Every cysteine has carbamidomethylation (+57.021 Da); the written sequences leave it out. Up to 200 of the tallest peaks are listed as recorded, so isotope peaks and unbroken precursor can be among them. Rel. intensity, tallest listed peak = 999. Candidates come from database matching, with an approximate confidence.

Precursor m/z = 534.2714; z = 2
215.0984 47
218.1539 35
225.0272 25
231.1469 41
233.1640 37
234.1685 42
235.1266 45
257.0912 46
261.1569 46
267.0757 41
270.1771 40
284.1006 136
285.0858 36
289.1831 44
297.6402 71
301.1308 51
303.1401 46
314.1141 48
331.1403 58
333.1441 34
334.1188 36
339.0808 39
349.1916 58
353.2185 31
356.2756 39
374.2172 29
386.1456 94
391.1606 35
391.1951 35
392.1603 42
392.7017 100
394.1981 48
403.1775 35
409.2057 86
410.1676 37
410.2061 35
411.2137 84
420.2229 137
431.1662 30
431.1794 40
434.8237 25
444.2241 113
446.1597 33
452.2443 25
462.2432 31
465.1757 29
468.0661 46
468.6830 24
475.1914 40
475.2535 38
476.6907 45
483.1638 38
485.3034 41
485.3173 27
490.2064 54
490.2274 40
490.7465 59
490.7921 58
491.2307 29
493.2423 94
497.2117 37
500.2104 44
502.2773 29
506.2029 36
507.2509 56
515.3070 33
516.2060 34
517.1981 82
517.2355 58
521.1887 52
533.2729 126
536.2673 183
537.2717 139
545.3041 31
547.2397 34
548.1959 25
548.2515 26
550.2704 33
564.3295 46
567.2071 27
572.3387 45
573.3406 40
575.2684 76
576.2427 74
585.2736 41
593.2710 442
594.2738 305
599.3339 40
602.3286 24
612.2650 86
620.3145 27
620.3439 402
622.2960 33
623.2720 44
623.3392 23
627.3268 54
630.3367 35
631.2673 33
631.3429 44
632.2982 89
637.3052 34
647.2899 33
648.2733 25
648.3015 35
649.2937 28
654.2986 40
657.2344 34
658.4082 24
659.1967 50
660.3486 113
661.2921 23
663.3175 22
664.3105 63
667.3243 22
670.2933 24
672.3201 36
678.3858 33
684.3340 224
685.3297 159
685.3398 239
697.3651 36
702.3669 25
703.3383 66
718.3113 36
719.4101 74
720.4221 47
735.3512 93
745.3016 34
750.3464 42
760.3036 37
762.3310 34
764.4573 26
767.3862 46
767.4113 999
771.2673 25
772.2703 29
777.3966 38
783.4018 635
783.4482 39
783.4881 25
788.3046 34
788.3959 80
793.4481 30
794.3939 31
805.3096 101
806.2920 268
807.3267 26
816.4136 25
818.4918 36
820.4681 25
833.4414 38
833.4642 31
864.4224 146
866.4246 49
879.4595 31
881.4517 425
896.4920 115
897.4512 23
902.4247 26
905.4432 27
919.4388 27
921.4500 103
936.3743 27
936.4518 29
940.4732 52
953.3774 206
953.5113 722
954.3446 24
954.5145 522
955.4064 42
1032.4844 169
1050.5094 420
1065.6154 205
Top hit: WNFSLMAAK 99%
Matched intensity: 18%; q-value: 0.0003; Measured neutral mass: 1066.528 Da
Labelled peaks:
mz,ion
284.10,b2-NH3
289.18,y3
301.13,b2
420.22,y4
431.18,b3-NH3
602.33,y6-H2O
620.31,a5
620.34,y6
648.30,b5
762.33,b6-NH3
767.41,y7
864.42,y8-NH3
881.45,y8
Apparently also in the isolation window: IGIVFQDFK/2 at m/z 533.80, with y3 409.21, y5 684.33, y6 783.40, y8 953.51

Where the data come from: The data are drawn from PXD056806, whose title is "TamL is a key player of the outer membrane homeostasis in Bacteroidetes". Origin (species): Flavobacterium johnsoniae. Sample conditions: medium: CYE medium. Protein digestion was performed with trypsin. Acquisition was done on timsTOF Pro.